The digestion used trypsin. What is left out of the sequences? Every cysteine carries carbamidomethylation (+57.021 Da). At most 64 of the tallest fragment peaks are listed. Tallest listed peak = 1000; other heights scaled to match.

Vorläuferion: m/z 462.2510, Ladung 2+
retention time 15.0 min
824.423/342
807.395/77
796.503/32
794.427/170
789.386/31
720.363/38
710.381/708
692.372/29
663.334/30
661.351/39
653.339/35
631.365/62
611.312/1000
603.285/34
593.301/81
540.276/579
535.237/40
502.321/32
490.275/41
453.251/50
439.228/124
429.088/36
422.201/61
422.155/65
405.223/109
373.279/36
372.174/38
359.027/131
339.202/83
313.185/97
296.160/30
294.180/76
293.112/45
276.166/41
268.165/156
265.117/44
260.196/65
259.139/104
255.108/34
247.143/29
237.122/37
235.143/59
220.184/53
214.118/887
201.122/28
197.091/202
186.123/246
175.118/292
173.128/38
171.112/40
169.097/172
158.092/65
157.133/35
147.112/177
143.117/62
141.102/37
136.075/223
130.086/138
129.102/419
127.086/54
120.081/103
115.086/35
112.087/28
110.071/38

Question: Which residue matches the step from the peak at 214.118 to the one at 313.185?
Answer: That is a gap of 99.067, so it matches valine (V) (residue mass 99.068).

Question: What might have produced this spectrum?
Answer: VNVATYTR (almost certain)

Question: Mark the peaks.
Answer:
y1	175.118
y2	276.166
y3	439.228
y4	540.276
y5	611.312
y6	710.381
y7	824.423
b2	214.118
b3	313.185
y1-17	158.092
y2-17	259.139
y3-17	422.201
y5-18	593.301
y6-18	692.372
y7-17	807.395
b2-17	197.091
b3-17	296.160
a2	186.123
internal VA-28	143.117
internal VA	171.112
internal TY-28	237.122
internal TY	265.117
R-17 immonium	112.087
Y immonium	136.075

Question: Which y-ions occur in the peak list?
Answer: y1, y2, y3, y4, y5, y6 and y7.

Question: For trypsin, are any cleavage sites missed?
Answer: It has none.